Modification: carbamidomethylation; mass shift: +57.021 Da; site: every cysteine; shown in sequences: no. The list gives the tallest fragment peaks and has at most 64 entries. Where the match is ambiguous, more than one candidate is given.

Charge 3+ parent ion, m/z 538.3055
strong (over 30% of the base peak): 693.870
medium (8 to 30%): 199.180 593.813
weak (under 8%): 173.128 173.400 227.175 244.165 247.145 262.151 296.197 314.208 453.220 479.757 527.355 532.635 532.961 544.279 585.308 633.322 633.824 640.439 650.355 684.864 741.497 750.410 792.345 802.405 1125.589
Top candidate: LISIVERPVTNESR, probability 0.99
Formula: C69H121N21O23 | Intensity explained: 86% | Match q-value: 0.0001 | Protein's organism: Ferrimicrobium acidiphilum | Stretches of unproven order: P8-E12, S13-R14
Assigned peaks: 693.870 [y12^2], 199.180 [a2], 593.813 [y10^2], 650.355 [y11^2], 750.410 [y13^2], 227.175 [b2], 544.279 [y9^2], 262.151 [y2], 684.864 [y12-H2O^2], 802.405 [y7], 314.208 [b3], 479.757 [y8^2], 532.635 [precursor-NH3^3], 296.197 [b3-H2O]

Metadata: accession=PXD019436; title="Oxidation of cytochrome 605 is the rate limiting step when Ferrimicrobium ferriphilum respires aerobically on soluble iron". The sample was obtained from Ferrimicrobium acidiphilum DSM 19497. The sample: run type: fraction series; strain: DSM 19497; material: cells; fraction: basic reverse phase fraction 11. Protein cleavage by trypsin. Instrument used: Orbitrap Fusion. Fragmentation used: HCD.